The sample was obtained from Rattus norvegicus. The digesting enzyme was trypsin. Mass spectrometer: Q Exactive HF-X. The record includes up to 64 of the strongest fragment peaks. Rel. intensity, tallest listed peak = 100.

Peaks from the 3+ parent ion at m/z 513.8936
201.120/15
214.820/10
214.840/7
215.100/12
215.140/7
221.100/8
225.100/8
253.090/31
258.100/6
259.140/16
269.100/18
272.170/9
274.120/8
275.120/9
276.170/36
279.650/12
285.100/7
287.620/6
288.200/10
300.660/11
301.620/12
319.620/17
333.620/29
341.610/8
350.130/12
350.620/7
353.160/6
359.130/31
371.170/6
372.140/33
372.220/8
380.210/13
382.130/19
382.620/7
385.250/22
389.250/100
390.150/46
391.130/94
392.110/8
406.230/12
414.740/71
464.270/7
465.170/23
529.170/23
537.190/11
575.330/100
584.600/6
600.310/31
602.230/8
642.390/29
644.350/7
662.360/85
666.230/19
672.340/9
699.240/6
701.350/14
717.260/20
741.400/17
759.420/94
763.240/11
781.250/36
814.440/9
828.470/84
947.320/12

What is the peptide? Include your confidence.
DHHM[Oxidation]EDPSWITR (high)

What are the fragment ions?
215.140 [int IT], 225.100 [a2], 253.090 [b2], 259.140 [y2-NH3], 269.100 [b4²⁺], 274.120 [int SW], 276.170 [y2], 279.650 [y4-NH3²⁺], 285.100 [int HM[Oxidation]], 333.620 [b5²⁺], 353.160 [int PSW-H2O], 371.170 [int PSW], 372.140 [b3-H2O], 372.220 [y3-NH3], 380.210 [y6²⁺], 382.130 [b6-H2O²⁺], 389.250 [y3], 390.150 [b3], 391.130 [b6²⁺], 392.110 [int M[Oxidation]ED], 529.170 [int HM[Oxidation]ED], 537.190 [b4], 575.330 [y4], 602.230 [b5-CH4SO], 644.350 [y5-H2O], 662.360 [y5], 666.230 [b5], 717.260 [b6-CH4SO], 741.400 [y6-H2O], 759.420 [y6], 763.240 [b6-H2O], 781.250 [b6], 947.320 [b8-H2O]

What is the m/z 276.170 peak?
The peak at m/z 276.170 belongs to y2, i.e. the last 2 residues (TR), charge 1+.